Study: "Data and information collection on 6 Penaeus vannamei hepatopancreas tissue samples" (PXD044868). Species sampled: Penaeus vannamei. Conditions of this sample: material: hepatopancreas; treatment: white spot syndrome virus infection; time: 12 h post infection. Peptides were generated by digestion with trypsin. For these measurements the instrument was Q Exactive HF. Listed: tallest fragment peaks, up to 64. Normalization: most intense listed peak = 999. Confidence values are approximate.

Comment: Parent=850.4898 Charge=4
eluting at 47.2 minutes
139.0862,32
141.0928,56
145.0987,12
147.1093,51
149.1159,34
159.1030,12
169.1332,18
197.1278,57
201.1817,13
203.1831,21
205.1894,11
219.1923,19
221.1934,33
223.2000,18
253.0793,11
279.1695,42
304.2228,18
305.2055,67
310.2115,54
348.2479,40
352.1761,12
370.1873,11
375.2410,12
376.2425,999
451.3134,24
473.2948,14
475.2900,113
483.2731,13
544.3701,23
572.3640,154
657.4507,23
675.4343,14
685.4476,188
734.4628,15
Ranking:
* (+304.21)-VETGILK(+304.21)PGMVVN(+0.98)FAPTGPTTEVK(+304.21) | 0.25
* (+304.21)-VETGILK(+304.21)PGMVVNFAPTGPTTEVK(+304.21) as its M+1 isotope | 0.25
A deamidated peptide is hard to tell from a heavier isotope of the unmodified one.
Annotation, assuming the first: 451.3134 [y1 +K(+304.21)] | 675.4343 [b7(2+)]